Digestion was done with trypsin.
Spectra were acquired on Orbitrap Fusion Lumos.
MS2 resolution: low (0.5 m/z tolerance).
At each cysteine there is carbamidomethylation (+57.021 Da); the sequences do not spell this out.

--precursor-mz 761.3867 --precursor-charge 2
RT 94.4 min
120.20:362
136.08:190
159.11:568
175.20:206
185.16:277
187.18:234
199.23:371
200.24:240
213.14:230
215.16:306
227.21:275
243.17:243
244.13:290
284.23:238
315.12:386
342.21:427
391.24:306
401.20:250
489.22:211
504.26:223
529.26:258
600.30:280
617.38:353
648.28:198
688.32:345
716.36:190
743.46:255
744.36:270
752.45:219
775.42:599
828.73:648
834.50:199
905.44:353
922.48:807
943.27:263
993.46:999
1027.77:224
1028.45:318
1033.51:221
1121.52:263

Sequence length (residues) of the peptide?
13 residues.

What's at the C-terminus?
It is arginine (R).

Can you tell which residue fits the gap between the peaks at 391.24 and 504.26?
Gap 113.02: leucine or isoleucine (L/I), residue mass 113.08.

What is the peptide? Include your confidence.
VDWQAFSALLSER (prob. 0.99)

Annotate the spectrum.
y9+ 993.46
y8+ 922.48
y7+ 775.42
Imm-W 159.11
Imm-F 120.20
b8+ 905.44
y5+ 617.38
y6+ 688.32
y3+ 391.24
b2+ 215.16
b5+ 600.30
y10+ 1121.52
b4+ 529.26
b3+ 401.20
a2+ 187.18
y4+ 504.26
p-H2O++ 752.45
y1+ 175.20
b7+ 834.50

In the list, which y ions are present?
y1, y3, y4, y5, y6, y7, y8, y9 and y10.

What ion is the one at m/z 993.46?
mz=993.46; ion=y9+; description=the last 9 residues (AFSALLSER), charge 1+

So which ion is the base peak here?
Identity of m/z 993.46: y9+ - the last 9 residues (AFSALLSER), charge 1+.